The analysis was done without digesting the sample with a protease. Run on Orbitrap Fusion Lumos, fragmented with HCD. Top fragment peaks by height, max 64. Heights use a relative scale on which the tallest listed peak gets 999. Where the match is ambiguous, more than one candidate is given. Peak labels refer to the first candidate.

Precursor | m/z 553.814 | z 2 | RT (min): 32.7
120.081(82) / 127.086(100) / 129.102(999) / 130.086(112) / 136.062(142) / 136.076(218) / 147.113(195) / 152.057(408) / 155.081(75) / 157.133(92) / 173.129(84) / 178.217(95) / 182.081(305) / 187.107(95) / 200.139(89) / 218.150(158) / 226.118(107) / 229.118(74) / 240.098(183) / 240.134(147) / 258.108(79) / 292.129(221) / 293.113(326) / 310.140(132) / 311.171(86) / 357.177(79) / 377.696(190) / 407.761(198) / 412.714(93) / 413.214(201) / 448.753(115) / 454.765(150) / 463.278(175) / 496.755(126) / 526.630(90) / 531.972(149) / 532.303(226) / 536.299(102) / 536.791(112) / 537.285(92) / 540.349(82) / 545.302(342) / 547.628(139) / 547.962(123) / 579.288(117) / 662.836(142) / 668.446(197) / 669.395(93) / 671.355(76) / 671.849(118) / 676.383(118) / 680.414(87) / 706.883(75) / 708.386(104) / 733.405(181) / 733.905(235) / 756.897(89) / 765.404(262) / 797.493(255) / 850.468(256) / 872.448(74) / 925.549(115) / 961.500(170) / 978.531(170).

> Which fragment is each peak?
182.081 (y1), 310.140 (y2), 850.468 (y7), 978.531 (y8), 668.446 (b6), 797.493 (b7), 925.549 (b8), 463.278 (b8^2), 292.129 (y2-H2O), 293.113 (y2-NH3), 961.500 (y8-NH3), 240.134 (b2-NH3), 311.171 (b3-NH3), 454.765 (b8-NH3^2), 545.302 (prec-NH3^2), 357.177 (internal-VEQ), 136.076 (imm. Y)

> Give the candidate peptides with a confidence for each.
KQAKLVEQY (prob. 99%)